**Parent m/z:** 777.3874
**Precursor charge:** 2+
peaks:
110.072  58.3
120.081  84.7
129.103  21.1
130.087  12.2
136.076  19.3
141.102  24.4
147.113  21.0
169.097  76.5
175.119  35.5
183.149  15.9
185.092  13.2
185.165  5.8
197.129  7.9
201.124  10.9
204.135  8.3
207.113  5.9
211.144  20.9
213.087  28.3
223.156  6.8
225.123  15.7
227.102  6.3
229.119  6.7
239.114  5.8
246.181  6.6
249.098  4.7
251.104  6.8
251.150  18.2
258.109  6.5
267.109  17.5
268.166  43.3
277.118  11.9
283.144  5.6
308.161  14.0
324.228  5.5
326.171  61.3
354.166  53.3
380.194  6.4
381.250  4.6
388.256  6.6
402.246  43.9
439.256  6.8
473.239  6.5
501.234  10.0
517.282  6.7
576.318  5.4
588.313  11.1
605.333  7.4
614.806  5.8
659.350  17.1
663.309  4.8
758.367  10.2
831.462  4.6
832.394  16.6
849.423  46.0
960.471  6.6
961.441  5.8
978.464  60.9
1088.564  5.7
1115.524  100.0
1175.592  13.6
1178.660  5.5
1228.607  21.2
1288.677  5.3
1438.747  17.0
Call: DPLLHEW[Trp->Kynurenin]AADLNR
Confidence in the match: probable
Next best: -
Molecular formula: C68H104N20O22 | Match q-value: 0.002 | Observed mass: 1552.760 Da | Order not fixed by the main ion series: A9-D10, L11-N12
Identified fragments:
- H immonium, 110.072
- y1, 175.119
- internal-PL-CO, 183.149
- a2, 185.092
- internal-DL-CO, 201.124
- internal-PL, 211.144
- b2, 213.087
- internal-LH-CO, 223.156
- internal-DL, 229.119
- internal-HE-CO, 239.114
- internal-HE-H2O, 249.098
- internal-LH, 251.150
- internal-AAD, 258.109
- internal-HE, 267.109
- b3-H2O, 308.161
- internal-PLL, 324.228
- b3, 326.171
- internal-LHE, 380.194
- y3, 402.246
- b4, 439.256
- b5, 576.318
- y5, 588.313
- y10^2, 614.806
- y6, 659.350
- y7-NH3, 832.394
- y7, 849.423
- y8-NH3, 961.441
- y8, 978.464
- y9, 1115.524
- y10, 1228.607
- y12, 1438.747

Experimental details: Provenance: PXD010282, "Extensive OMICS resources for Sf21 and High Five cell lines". The study covers Spodoptera frugiperda and Trichoplusia ni. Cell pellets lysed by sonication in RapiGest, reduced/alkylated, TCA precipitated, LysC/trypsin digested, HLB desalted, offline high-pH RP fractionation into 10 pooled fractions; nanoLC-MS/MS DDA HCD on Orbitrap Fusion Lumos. Conditions of this sample: strain: Sf21; material: cells; extract: tryptic peptides, high pH reversed-phase prefractionated; method: MaxQuant Andromeda peak list, HCD FTMS. Proteolysis: trypsin. Fragment m/z values are singly charged equivalents where a charge could be assigned, and as recorded otherwise.